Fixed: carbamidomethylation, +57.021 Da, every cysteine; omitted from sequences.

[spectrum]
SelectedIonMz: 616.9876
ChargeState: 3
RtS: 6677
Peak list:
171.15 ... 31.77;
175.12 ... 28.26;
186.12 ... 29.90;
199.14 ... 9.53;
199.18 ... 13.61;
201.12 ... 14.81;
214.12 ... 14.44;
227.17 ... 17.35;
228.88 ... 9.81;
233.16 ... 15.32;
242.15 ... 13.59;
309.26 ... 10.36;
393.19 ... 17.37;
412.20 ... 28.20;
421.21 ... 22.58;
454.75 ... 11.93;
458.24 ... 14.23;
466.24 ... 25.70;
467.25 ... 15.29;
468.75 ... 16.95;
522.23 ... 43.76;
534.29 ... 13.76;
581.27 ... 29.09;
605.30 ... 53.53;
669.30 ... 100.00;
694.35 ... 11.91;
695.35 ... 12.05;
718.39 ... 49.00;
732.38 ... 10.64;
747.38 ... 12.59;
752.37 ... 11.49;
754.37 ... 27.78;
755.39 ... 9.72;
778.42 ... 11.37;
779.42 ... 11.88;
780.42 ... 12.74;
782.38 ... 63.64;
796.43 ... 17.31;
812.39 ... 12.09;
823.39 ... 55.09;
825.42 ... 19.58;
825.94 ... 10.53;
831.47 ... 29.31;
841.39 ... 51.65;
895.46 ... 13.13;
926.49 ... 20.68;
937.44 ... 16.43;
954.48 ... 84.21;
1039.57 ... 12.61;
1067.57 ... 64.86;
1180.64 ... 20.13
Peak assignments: 175.12 y1 | 199.18 LL-CO internal | 201.12 SL internal | 227.17 LL internal | 393.19 y3 | 412.20 b7-H2O++ | 421.21 b7++ | 468.75 b8-H2O++ | 522.23 y4 | 534.29 b9++ | 605.30 y5-CH4SO | 669.30 y5 | 754.37 b6 | 755.39 b13-H2O++ | 782.38 y6 | 823.39 b7-H2O | 831.47 y7-CH4SO | 841.39 b7 | 895.46 y7 | 926.49 a8 | 954.48 b8 | 1039.57 a9 | 1067.57 b9 | 1180.64 b10
ID: ERPIEESLLLFEAM[Oxidation]R 0.99
Precursor mass error: -2.2 ppm | Bond coverage: 8 of 14 | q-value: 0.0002 | Order not fixed by the main ion series: E1-E6, A13-M14

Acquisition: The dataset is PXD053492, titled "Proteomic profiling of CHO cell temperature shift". In terms of species, the sample is from Cricetulus griseus. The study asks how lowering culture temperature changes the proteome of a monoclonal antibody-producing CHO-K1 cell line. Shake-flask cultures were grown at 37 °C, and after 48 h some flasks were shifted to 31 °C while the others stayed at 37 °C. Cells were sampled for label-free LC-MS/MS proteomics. Sample conditions: strain: CHO-K1 (monoclonal antibody producing); material: cells; medium: SFM-II; treatment: temperature shift to 31 °C. The protease used was trypsin. Mass spectrometer: Orbitrap Eclipse. Fragmentation method: HCD.